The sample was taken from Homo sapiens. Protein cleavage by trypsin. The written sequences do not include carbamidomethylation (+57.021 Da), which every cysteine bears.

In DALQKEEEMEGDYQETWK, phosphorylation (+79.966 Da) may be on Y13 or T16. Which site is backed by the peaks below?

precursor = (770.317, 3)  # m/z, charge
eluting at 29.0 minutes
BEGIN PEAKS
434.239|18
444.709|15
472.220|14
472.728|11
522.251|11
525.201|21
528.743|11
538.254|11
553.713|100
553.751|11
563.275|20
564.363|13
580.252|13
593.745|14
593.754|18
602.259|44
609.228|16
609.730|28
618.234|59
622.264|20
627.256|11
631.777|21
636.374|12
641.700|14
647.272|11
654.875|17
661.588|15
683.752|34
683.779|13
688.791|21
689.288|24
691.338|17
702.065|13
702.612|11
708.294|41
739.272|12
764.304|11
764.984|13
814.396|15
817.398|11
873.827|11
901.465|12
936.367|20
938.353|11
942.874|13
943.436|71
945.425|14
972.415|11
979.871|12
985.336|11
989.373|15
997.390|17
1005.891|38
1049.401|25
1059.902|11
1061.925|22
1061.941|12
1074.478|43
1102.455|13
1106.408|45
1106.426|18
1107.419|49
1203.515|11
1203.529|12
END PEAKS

Compatible with y3 at 434.239, y4 at 563.275 and y5 at 691.338: Y13. Not compatible: T16. The modification resides on Y13; written in full, DALQKEEEMEGDY(ph)QETWK.

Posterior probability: 99%
Interpreted peaks: 434.24 y3, 472.22 b8++, 525.20 y7++, 528.74 b9-H2O++, 553.71 y8++, 563.28 y4, 593.75 b10-NH3++, 602.26 b10++, 609.23 y9-H2O++, 609.73 y9-NH3++, 618.23 y9++, 622.26 b11-NH3++, 683.75 y10++, 691.34 y5, 708.29 y16+++, 739.27 y11-H2O++, 764.30 precursor-H2O+++, 814.40 b7, 873.83 b14++, 938.35 b15++, 943.44 b8, 979.87 b16-H2O++, 1049.40 y7, 1061.94 y16++, 1074.48 b9, 1106.43 y8, 1203.52 b10